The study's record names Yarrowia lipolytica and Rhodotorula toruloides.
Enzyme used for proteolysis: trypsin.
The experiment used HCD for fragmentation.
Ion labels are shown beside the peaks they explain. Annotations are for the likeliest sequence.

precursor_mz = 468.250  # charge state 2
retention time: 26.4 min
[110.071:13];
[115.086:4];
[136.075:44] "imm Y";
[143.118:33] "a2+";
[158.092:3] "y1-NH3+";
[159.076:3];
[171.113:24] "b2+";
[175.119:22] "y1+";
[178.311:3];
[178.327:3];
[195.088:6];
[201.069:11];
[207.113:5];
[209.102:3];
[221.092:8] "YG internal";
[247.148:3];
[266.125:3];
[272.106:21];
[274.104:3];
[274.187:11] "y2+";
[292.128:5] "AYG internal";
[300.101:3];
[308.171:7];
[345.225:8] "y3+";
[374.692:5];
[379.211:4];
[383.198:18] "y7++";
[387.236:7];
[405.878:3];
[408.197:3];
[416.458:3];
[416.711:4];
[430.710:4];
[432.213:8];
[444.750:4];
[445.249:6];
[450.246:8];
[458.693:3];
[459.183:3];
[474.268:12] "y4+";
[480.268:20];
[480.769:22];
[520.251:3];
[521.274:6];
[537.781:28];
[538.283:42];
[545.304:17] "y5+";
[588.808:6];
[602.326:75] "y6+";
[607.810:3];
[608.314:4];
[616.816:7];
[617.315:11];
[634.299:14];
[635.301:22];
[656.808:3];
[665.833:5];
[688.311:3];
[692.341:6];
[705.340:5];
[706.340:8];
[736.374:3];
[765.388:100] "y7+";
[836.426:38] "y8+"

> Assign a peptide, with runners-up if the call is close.
VAYGAEAVR
Confidence: 99%